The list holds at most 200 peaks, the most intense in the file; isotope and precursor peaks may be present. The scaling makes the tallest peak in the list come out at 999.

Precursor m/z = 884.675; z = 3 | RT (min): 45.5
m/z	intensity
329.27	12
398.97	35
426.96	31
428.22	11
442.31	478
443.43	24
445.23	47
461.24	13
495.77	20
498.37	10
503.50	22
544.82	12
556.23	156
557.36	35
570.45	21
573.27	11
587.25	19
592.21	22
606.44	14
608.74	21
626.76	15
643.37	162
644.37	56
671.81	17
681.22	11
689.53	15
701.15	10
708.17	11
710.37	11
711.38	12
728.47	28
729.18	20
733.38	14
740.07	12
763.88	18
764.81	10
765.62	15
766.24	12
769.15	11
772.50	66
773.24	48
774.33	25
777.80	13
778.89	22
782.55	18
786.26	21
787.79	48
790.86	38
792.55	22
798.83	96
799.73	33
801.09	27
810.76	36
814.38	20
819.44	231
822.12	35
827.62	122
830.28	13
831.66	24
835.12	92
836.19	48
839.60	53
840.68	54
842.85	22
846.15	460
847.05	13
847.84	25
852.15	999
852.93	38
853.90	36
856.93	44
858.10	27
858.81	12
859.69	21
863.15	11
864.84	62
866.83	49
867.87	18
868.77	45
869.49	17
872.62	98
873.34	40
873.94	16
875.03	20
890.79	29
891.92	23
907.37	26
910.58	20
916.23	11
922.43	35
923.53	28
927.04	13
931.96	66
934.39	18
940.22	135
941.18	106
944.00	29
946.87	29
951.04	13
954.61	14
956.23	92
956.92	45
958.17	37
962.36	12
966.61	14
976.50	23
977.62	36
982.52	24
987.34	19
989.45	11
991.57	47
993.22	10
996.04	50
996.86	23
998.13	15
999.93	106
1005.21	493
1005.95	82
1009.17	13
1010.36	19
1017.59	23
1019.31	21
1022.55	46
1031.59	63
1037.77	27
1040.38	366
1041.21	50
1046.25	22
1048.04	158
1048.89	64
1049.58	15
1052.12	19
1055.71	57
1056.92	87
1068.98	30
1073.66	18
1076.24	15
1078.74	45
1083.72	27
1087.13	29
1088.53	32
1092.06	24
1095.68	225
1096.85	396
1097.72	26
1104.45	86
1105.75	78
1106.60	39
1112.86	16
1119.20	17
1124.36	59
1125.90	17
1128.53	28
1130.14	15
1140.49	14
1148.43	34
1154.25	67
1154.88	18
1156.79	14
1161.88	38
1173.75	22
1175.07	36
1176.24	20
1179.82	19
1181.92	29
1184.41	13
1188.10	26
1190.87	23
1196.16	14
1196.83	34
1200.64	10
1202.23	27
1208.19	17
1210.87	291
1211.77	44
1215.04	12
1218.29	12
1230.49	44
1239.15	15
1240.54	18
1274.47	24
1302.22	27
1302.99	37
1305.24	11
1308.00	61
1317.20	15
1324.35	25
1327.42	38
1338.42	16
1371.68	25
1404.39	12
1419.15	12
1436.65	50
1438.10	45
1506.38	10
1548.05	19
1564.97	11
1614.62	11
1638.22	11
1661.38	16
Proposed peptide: (-17.03)-QFSVQAEDERES(+79.97)T(+79.97)DDESNPLGR
P(correct): 98%
Molecular formula: C101H156N30O50P2
Calculated mass: 2651.0062 Da
Cleavages seen: 8 of 21
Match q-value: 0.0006
Measured neutral mass: 2651.003 Da
Order not fixed by the main ion series: Q1-F2, S3-V4, A6-E7, D8-D15, S17-N18, P19-L20, G21-R22
Labelled peaks:
y(4): 442.31
y(4) isotope: 443.43
b(4): 445.23
y(5) or b(5)-NH3: 556.23
y(6): 643.37
y(7): 772.50
b(7): 773.24
b(7) isotope: 774.33
y(20)+++: 798.83
p-H3PO4+++: 852.15
y(15)++: 940.22
b(16)-H3PO4++ or y(16)-H3PO4++: 956.23
b(17)-H3PO4++: 999.93
y(16)++ or b(16)++: 1005.21
y(17)++: 1040.38
b(18)-H3PO4++: 1056.92
y(18)-H2O++: 1095.68
b(18)-H2O++: 1096.85
y(18)++: 1104.45
b(20)-H3PO4++: 1161.88
b(20)++: 1210.87
b(12)-H3PO4: 1371.68

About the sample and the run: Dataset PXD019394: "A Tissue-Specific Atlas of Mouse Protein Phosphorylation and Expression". Sample: Mus musculus. Sample conditions: run type: fraction series; material: testis; extract: phosphopeptides, SCX-IMAC enrichment; fraction: 5. Cleaved with trypsin. Spectra were acquired by CID fragmentation; the instrument was LTQ Orbitrap. Expect fragment mass errors of up to 0.5 m/z.